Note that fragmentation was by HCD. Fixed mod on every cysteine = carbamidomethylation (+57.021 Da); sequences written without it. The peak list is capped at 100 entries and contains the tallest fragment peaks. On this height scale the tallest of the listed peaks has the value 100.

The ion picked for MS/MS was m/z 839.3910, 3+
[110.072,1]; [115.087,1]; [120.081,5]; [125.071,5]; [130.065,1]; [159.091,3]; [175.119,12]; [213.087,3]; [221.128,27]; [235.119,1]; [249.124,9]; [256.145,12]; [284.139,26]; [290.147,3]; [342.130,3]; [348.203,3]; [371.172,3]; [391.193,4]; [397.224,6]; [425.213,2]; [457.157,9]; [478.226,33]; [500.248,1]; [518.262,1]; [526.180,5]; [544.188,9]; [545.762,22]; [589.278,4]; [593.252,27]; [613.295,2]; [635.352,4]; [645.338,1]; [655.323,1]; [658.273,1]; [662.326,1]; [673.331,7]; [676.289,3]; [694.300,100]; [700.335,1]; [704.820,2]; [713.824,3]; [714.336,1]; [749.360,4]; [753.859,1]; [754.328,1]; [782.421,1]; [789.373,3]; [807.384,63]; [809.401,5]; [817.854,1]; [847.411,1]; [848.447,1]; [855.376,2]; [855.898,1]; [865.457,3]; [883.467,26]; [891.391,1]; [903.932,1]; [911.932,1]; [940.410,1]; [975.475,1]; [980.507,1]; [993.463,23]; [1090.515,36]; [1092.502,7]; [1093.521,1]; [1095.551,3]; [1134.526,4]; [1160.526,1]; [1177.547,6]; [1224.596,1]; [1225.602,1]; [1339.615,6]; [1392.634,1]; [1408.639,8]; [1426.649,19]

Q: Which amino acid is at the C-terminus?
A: Arginine, written R.

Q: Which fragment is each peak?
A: 175.119 y1+, 290.147 y2+, 391.193 y3+, 478.226 y4+, 593.252 y5+, 694.300 y6+, 807.384 y7+, 993.463 y8+, 1090.515 y9+, 545.762 y9++, 1177.547 y10+, 589.278 y10++, 1134.526 y20++, 249.124 b2+, 673.331 b6+, 883.467 b8+, 1095.551 b10+, 1224.596 b11+, 1339.615 b12+, 1426.649 b13+, 713.824 b13++, 911.932 b16++, 676.289 y6-H2O+, 789.373 y7-H2O+, 1160.526 y10-NH3+, 518.262 b5-H2O+, 655.323 b6-H2O+, 865.457 b8-H2O+, 1408.639 b13-H2O+, 704.820 b13-H2O++, 221.128 a2+, 645.338 a6+, 213.087 internal PD, 235.119 internal HP, 256.145 internal PW-CO, 284.139 internal PW, 342.130 internal PDE, 348.203 internal HPI, 371.172 internal SPW, 397.224 internal PWI, 425.213 internal STVH, 457.157 internal PDED, 544.188 internal PDEDS, 613.295 internal PWITD, 700.335 internal PWITDS, 110.072 imm(H), 120.081 imm(F), 159.091 imm(W), 1225.602 b11+ isotope

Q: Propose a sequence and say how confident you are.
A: TFSTVHPIPDEDSPWITDSTDR - confident, 99%